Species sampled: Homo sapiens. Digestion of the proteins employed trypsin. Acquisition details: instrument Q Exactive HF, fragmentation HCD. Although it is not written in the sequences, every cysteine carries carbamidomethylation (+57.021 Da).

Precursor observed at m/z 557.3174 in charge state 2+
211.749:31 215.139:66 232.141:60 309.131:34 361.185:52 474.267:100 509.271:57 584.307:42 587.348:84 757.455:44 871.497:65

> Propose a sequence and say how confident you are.
* ELNK(ac)ILEGR: secure

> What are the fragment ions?
y2 +GR = 232.141, y3 +E = 361.185, y4 +L = 474.267, y5 +I = 587.348, y6 +K(ac) = 757.455, y7 +N = 871.497, b4-H2O = 509.271, a2 = 215.139

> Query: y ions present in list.
y2, y3, y4, y5, y6 and y7.

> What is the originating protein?
Dihydrolipoyllysine-residue acetyltransferase component of pyruvate dehydrogenase complex, mitochondrial (DLAT, P10515), residues 463 to 471.